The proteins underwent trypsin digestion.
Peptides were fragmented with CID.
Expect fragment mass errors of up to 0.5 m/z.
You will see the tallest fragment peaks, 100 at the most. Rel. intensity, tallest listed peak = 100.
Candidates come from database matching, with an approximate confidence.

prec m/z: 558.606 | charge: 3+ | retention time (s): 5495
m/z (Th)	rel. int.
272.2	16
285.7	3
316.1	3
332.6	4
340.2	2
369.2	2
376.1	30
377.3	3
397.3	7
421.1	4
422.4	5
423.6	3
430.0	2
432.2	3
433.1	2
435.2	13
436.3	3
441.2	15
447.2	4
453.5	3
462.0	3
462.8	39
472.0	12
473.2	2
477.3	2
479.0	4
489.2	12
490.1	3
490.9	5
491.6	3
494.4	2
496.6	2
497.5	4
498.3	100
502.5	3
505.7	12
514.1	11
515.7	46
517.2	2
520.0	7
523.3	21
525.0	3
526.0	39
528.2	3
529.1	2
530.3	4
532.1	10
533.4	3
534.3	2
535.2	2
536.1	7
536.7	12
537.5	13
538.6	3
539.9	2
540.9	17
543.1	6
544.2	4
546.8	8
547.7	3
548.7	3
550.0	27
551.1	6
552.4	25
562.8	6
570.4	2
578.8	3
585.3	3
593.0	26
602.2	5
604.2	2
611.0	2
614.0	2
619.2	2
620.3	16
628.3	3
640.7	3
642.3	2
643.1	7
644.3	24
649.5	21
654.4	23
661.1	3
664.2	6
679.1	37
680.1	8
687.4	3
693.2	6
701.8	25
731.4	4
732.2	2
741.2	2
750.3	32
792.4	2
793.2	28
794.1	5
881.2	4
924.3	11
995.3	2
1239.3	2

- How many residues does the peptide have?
  The peptide has 12 residues.

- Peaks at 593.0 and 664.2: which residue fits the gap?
  Gap: 71.2 | Match: alanine (A) | Residue mass: 71.0

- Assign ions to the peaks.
  272.2	y2
376.1	y6^2+
430.0	b2
435.2	y3
436.3	y3 M+1
441.2	y7^2+
462.8	b6^2+
489.2	b7-H2O^2+
498.3	b7^2+
505.7	y8^2+
532.1	y4-H2O or y9-H2O^2+
540.9	y9^2+
550.0	y4
551.1	y4 M+1
593.0	b3
620.3	b9^2+
661.1	y5-H2O
664.2	b4
679.1	y5
680.1	y5 M+1
701.8	b10^2+
750.3	b11^2+ or y6
793.2	b5
794.1	b5 M+1
881.2	y7
924.3	b6
995.3	b7
1239.3	b9

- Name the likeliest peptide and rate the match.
  [TMT6plex]-LSYAEMAEDYPR [0.99]